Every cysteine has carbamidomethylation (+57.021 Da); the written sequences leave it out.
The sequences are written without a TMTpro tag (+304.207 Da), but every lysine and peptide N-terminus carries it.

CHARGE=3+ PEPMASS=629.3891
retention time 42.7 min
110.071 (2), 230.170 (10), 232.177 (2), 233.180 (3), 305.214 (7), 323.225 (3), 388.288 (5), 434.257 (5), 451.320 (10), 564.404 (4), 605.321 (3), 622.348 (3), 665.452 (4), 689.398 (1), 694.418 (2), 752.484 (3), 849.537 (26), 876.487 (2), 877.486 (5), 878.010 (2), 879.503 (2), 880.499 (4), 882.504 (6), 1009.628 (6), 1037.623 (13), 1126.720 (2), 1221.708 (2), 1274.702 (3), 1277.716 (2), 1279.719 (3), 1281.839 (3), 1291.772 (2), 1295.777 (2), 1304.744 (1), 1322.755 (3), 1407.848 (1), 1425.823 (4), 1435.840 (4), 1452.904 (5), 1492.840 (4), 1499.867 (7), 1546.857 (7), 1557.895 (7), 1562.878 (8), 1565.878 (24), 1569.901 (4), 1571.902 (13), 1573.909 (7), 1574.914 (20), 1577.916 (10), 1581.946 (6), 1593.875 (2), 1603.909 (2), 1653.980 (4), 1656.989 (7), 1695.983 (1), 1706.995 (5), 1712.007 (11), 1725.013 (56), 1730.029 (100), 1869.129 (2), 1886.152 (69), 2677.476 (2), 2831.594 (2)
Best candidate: EGNKPSTLK (firm)
Modifications: only the fixed ones; Molecular formula: C65[13C]21H147N15[15N]6O24; Intensity explained: 31%; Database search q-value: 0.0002; Protein match: PDZ domain-containing protein 8 (Pdzd8, D3ZXY2); Organism: Rattus norvegicus; Neutral mass: 1885.145 Da; Residues the ladder does not order: G2-N3
Labelled peaks:
m/z 1886.152: prec
m/z 849.537: y5
m/z 1037.623: b4
m/z 451.320: y1
m/z 305.214: intact tag
m/z 1009.628: a4
m/z 1452.904: y8
m/z 434.257: b1
m/z 564.404: y2
m/z 1435.840: b8
m/z 665.452: y3
m/z 605.321: b3
m/z 1322.755: b7
m/z 1281.839: y6
m/z 752.484: y4
m/z 1221.708: b6
m/z 1304.744: b7-18
m/z 1407.848: a8

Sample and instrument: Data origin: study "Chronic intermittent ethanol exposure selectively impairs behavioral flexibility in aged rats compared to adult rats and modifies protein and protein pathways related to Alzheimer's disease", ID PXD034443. The sample was prepared from Rattus norvegicus. Sample details: material: hippocampus; time: young adult (8 weeks old at start); tmt mix: ethanol gavage and water gavage rats; fraction: 9. Peptides were generated by digestion with trypsin. Recorded on Q Exactive HF.